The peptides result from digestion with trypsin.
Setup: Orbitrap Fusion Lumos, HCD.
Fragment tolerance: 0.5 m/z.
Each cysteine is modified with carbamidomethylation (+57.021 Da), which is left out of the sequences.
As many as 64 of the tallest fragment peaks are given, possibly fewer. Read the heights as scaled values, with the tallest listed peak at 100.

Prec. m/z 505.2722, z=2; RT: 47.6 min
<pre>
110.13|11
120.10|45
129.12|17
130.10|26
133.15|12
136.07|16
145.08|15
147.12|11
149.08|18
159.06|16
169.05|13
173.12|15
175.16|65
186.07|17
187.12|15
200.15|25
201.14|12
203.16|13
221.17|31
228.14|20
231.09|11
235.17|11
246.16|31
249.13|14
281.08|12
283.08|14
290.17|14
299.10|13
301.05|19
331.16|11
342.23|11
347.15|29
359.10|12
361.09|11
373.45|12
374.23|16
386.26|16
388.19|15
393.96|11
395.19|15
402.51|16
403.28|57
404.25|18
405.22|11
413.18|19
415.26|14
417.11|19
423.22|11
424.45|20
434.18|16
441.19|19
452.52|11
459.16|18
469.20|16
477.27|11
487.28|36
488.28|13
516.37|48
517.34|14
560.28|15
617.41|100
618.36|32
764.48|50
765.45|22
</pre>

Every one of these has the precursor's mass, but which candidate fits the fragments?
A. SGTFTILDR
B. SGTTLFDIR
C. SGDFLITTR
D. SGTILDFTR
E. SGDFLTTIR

(A)
Compare the matched b and y ions: 8 for A, 6 for B, 2 for C, 6 for D and 2 for E.

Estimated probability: 0.99
Peak identities: y5 617.41, y1 175.16, y3 403.28, y6 764.48, y4 516.37, Imm-F 120.10, y5+i 618.36, b3 246.16, y6+i 765.45, b3-18 228.14, y3+i 404.25, y3-17 386.26, b2 145.08, y4+i 517.34, y2 290.17